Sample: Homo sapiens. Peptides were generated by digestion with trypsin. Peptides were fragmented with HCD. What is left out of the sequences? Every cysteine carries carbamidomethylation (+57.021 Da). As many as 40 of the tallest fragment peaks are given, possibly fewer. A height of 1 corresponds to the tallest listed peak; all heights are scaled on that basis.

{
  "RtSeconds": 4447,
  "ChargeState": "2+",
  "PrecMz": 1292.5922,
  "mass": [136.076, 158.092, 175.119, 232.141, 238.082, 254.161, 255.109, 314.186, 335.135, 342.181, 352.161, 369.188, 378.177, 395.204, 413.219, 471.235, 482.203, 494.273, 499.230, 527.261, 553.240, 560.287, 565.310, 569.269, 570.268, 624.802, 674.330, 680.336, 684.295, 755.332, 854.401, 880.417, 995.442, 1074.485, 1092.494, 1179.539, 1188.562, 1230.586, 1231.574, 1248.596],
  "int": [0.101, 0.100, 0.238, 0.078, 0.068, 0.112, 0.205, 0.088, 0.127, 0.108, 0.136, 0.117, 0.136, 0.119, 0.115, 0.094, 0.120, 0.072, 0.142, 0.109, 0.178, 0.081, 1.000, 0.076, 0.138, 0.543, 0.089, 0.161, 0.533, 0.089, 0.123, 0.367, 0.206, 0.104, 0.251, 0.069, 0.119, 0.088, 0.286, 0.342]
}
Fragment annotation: {"136.076": "Imm-Y", "158.092": "y1-NH3", "175.119": "y1", "232.141": "y2", "254.161": "int. PR", "255.109": "b3", "342.181": "int. PPF", "352.161": "b4", "369.188": "int. DPR", "378.177": "y3-NH3", "395.204": "y3", "413.219": "int. PPFA", "471.235": "a5", "494.273": "y4", "499.230": "b5", "560.287": "int. PPFAF", "565.310": "y5", "569.269": "int. PRDAE", "570.268": "b6", "624.802": "y11++", "680.336": "y6", "684.295": "int. PRDAED", "880.417": "y8", "995.442": "y9", "1230.586": "y11-H2O", "1231.574": "y11-NH3", "1248.596": "y11"}
Candidates:
  (+43.01)-GGPPFAFVEFEDPRDAEDAVYGR (99%)
PTMs: carbamylation on the N-terminus; Molecular formula: C116H162N30O38; Error: +1.2 ppm; Bonds covered: 13 of 22; Precursor neutral mass: 2583.170 Da